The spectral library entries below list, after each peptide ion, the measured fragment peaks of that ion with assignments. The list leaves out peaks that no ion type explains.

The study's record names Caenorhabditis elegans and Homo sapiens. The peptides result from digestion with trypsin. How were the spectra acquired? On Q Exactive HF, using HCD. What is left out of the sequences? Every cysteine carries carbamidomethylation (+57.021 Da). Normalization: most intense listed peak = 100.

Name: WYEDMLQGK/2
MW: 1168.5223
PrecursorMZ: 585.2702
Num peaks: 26
84.045 17 imm. E-H2O
84.081 26 imm. K-NH3
86.097 100 imm. L/I
101.072 21 imm. Q
102.055 17 imm. E
129.102 36 y1-H2O
130.087 23 y1-NH3
136.076 67 imm. Y
147.113 44 y1
158.092 8 int(QG-CO)
159.092 84 imm. W
186.087 31 int(QG)
187.108 12 y2-NH3
204.134 23 y2
242.149 9 int(LQ)
247.075 7 int(DM)
314.183 12 y3-H2O
315.167 14 y3-NH3
322.155 39 a2
332.193 18 y3
376.118 10 int(EDM)
445.278 14 y4
576.317 10 y5
691.347 12 y6
820.387 22 y7
983.454 15 y8
Match confidence: very high

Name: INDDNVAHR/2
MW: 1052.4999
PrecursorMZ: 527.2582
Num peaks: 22
86.097 100 imm. L/I
87.056 6 imm. N
88.040 5 imm. D
110.072 29 imm. H
112.087 7 imm. R-NH3
158.093 4 y1-NH3
175.119 58 y1
200.140 5 a2
211.107 7 b2-NH3
228.135 9 b2
230.078 7 int(ND)
312.180 13 y2
345.105 3 int(NDD)
383.215 23 y3
462.202 5 y8-NH3^2
470.718 8 y8^2
482.286 9 y4
596.327 16 y5
711.355 14 y6
826.383 20 y7
923.400 5 y8-NH3
940.425 20 y8
Match confidence: very high

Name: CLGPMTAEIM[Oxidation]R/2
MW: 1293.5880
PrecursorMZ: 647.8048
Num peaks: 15
102.056 14 imm. E
104.053 9 imm. M
133.043 17 a1
158.092 6 y1-NH3
175.120 26 y1
246.127 100 a2
274.123 18 b2
331.144 16 b3
635.320 10 y5
672.373 12 y6-CH4SO
736.372 11 y6
900.460 15 y8-CH4SO
957.484 45 y9-CH4SO
964.456 7 y8
1021.484 13 y9
Match confidence: very high

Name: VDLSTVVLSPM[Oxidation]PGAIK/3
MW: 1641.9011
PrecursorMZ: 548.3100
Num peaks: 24
129.103 37 y1-H2O
130.087 31 y1-NH3
147.113 49 y1
187.108 39 a2
215.102 34 b2
226.119 28 int(PGA)
260.197 14 y2
270.145 26 int(STV-H2O)
288.156 15 int(STV)
300.191 11 a3
328.186 13 b3
339.203 19 int(PGAI)
365.202 52 y7^2
397.207 13 b4-H2O
485.310 100 y5
498.257 28 b5-H2O
516.268 12 b5
597.326 19 b6-H2O
615.337 14 b6
632.347 10 y6
665.403 35 y7-CH4SO
729.398 50 y7
816.427 25 y8
929.509 11 y9
Match confidence: very high